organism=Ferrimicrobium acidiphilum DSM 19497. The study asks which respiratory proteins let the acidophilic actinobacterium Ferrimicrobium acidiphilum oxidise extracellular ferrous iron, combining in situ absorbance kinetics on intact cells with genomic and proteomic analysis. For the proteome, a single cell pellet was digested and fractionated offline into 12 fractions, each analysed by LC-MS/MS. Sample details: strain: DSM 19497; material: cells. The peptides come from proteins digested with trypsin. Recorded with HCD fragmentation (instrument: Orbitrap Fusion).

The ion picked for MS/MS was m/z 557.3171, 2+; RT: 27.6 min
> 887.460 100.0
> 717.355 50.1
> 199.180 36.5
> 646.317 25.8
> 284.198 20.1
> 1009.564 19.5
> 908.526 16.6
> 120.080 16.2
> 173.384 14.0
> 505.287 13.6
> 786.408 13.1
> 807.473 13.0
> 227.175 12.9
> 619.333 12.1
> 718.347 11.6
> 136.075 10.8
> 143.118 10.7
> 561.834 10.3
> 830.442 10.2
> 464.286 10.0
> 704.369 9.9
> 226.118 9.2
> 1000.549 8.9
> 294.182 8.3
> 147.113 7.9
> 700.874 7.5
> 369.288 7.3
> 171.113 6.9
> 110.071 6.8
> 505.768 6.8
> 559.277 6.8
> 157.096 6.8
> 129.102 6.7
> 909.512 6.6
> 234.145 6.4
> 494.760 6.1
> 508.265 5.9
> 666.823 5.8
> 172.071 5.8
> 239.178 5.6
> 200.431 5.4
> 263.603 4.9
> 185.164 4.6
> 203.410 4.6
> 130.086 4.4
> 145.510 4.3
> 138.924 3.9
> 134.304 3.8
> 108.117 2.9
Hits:
  LLGLASERPSA - 0.99
Formula: C48H84N14O16
Theoretical neutral mass: 1112.6190 Da
Protein match: Uncharacterized protein (FEAC_12110, A0A0D8FUY0)
Position in protein: 63-73
Species: Ferrimicrobium acidiphilum
Stretches of unproven order: E7-A11
Fragment annotation: 887.460 = y9, 717.355 = y7, 199.180 = a2, 646.317 = y6, 284.198 = b3, 227.175 = b2, 143.118 = int. LG-CO, 830.442 = y8, 1000.549 = y10, 171.113 = int. LG, 559.277 = y5